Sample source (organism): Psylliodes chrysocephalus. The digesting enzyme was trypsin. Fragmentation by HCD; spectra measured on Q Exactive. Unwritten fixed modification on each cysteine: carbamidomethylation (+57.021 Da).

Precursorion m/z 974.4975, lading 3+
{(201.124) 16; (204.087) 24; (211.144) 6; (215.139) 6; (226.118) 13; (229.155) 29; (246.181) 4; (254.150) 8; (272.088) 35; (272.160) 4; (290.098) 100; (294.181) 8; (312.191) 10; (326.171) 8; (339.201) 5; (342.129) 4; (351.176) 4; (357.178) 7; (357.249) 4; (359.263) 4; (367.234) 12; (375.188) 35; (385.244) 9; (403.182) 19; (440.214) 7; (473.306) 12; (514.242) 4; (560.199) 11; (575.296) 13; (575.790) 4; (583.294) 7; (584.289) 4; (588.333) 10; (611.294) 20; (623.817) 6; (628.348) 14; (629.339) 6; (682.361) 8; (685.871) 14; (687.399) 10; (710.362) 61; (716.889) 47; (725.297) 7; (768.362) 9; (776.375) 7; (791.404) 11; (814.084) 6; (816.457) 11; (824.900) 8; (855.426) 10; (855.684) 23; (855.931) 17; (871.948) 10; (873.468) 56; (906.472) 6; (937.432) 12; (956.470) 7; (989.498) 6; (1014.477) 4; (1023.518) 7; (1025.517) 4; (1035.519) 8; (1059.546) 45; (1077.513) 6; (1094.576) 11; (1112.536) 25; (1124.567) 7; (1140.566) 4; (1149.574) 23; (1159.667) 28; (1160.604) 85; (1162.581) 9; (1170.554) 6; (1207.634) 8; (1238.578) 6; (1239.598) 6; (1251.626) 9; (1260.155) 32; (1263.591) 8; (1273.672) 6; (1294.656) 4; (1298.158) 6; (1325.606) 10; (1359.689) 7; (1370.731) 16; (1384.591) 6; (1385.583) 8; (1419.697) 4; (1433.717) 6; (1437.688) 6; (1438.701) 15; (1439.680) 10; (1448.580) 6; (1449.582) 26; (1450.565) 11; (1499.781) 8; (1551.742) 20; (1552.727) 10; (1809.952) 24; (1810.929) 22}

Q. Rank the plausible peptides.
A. SSDIPVYNHVPVENPITWGEVDNLVK (99%)

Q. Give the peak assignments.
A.
int IP 211.144
int IT 215.139
y2-NH3 229.155
y2 246.181
b3-H2O 272.088
b3 290.098
int PIT-H2O 294.181
int PIT 312.191
int DIP 326.171
int NHV 351.176
y3 359.263
a4 375.188
b4 403.182
int PVEN 440.214
y4 473.306
int VYNH 514.242
y5 588.333
int PVYNH 611.294
y11-H2O++ 628.348
y12++ 685.871
y6 687.399
int PVYNHV 710.362
b14++ 776.375
y7 816.457
b15++ 824.900
y8 873.468
y9 1059.546
b10 1112.536
y10 1160.604
y22-NH3++ 1251.626
y22++ 1260.155
y11 1273.672
y12 1370.731
b13-H2O 1419.697
b13 1437.688
b14 1551.742
y16 1809.952

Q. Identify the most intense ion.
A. The peak at m/z 290.098 is b3: the first 3 residues (SSD), charge 1+.

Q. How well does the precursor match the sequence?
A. The deviation from the calculated m/z of 974.4942 is +3.4 ppm.